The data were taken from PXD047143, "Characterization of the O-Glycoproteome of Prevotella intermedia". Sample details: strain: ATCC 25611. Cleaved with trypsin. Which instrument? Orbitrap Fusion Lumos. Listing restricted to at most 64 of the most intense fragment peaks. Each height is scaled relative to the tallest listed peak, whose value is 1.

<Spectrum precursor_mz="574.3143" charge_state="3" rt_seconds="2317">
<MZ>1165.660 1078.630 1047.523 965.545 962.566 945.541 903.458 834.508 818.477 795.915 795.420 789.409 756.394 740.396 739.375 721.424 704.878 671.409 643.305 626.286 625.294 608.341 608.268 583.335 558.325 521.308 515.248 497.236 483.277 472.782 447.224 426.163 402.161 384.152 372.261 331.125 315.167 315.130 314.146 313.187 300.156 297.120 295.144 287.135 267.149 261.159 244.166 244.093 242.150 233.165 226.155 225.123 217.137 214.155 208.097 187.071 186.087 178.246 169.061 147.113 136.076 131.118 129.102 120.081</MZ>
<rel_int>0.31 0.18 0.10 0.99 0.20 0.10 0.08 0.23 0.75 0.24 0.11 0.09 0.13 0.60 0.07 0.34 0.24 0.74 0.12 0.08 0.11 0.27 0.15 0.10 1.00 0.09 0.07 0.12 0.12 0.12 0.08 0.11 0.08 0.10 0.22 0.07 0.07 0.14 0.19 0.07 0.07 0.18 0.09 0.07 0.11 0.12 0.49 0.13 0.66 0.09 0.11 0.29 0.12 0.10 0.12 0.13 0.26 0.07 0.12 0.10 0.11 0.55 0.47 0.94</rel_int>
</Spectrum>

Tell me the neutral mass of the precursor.
The value is 1719.921 Da, the product of (m/z − 1.00728) and 3.

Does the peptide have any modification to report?
No.

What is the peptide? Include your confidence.
LQAGGESIFFLGEKPK
Match confidence: 99%

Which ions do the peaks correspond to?
y5 558.325; y8 965.545; Imm-F 120.081; y7 818.477; y6 671.409; b2 242.150; y14++ 740.396; y2 244.166; y1-H2O 129.102; y10 1165.660; b2-NH3 225.123; int AGG 186.087; y13++ 704.878; y15-NH3++ 795.915; y3 372.261; int QAGG 314.146; y9 1078.630; int AGGE 315.130; int GGE 244.093; b8 756.394; int GE 187.071; int IF 261.159; y8++ 483.277; b7 643.305; int GE-H2O 169.061; y2-H2O 226.155; b7-H2O 625.294; int FF-CO 267.149; y15-H2O++ 795.420; a2 214.155; y1 147.113; y10++ 583.335; int IF-CO 233.165; int IFFL 521.308; int FF 295.144; int FLGE 447.224; b9 903.458; int LGE 300.156; b3 313.187; int GEK 315.167; int GGES 331.125

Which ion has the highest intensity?
m/z 558.325 is due to y5, that is, the last 5 residues (GEKPK), charge 1+.